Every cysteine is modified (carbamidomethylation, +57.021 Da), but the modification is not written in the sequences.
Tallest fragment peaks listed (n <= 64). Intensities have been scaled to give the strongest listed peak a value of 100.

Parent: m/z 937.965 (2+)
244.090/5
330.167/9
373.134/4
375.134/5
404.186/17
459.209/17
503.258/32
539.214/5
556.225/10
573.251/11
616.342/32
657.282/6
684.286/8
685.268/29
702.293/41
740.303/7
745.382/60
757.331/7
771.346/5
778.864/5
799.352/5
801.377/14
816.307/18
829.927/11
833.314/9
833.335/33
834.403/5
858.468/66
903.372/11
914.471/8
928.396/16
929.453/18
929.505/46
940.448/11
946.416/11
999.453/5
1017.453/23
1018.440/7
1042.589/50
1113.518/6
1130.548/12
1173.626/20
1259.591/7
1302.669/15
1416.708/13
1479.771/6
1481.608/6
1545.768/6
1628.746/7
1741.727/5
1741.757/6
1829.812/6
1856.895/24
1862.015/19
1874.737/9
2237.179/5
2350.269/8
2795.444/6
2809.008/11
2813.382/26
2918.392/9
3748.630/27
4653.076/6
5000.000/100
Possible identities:
1. SELENEMLALELVNDR - very high
Modified residues: none | Calculated mass: 1873.9091 Da | Matched intensity: 62% | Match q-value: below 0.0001
Labelled peaks: 404.186 y3, 503.258 y4, 616.342 y5, 745.382 y6, 858.468 y7, 929.505 y8, 1042.589 y9, 1173.626 y10, 1302.669 y11, 1416.708 y12, 1545.768 y13, 829.927 y14++, 330.167 b3, 459.209 b4, 573.251 b5, 702.293 b6, 833.335 b7, 946.416 b8, 1017.453 b9, 1130.548 b10, 1259.591 b11, 556.225 b5-NH3, 684.286 b6-H2O, 685.268 b6-NH3, 816.307 b7-NH3, 928.396 b8-H2O, 999.453 b9-H2O, 1113.518 b10-NH3, 929.453 precursor-NH3++, 373.134 int(ENE), 375.134 int(NEM)

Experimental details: The sample is from Adineta vaga. Proteolysis: trypsin. The spectra were recorded on timsTOF Pro.